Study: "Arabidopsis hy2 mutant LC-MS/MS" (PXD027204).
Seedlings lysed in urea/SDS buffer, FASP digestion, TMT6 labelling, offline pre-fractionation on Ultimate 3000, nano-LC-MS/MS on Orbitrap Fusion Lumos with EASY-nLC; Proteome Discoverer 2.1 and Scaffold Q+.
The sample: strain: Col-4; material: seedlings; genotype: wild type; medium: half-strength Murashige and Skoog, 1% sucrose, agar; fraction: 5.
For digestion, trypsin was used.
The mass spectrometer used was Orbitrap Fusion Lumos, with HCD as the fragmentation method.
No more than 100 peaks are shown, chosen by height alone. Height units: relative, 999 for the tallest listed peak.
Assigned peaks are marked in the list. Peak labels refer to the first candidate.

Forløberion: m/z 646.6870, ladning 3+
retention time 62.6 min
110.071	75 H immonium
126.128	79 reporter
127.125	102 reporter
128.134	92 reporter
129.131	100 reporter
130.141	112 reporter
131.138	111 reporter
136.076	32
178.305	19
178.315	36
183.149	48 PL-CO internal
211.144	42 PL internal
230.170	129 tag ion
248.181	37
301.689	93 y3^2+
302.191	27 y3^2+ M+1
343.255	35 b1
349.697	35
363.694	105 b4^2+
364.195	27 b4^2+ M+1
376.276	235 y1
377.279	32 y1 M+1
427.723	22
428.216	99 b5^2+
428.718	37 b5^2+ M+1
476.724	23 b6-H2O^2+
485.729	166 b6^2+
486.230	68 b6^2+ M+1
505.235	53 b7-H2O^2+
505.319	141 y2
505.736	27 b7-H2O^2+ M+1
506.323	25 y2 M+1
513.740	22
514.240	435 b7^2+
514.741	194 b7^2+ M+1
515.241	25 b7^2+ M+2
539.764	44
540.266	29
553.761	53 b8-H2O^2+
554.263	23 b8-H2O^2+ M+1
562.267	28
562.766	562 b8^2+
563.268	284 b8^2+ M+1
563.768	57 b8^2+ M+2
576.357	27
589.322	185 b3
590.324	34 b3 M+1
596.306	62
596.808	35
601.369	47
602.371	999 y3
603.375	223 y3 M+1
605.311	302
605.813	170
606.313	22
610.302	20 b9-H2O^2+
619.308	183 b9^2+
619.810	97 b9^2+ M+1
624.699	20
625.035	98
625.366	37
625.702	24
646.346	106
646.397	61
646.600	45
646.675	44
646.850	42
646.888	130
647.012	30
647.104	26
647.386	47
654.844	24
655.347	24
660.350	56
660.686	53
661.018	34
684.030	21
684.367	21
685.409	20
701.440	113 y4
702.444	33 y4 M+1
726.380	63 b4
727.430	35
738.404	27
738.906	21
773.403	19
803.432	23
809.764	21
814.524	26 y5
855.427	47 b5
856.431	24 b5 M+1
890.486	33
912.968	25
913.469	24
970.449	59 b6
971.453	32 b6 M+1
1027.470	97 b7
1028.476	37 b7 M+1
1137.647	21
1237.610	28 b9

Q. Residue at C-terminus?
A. K (lysine).

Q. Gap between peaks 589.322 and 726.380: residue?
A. Spacing 137.058 -> histidine (H), residue mass 137.059.

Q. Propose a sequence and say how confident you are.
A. {"(+229.16)-LMDHEDGPLVPEK(+229.16)": "confident"}